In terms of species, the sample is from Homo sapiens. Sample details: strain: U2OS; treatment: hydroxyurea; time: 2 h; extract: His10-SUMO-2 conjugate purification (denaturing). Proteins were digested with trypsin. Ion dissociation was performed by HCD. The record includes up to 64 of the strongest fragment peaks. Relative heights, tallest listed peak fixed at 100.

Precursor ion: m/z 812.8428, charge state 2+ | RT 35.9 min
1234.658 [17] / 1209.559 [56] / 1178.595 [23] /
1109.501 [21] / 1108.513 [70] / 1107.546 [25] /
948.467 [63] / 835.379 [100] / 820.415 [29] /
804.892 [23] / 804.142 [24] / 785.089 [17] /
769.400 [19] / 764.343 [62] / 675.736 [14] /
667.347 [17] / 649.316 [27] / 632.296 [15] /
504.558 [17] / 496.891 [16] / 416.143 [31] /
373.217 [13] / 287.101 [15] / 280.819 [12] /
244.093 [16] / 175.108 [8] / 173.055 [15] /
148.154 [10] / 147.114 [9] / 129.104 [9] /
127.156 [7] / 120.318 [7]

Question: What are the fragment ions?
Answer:
  147.114 y1
  649.316 y6
  764.343 y7
  835.379 y8
  948.467 y9
  1108.513 y10
  1209.559 y11
  173.055 b1
  287.101 b2
  416.143 b3
  129.104 y1-H2O
  632.296 y6-NH3
  244.093 int NE

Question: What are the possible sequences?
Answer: [Carbamyl]-ENETC[Carbamidomethyl]LADQETGSK
Confidence: high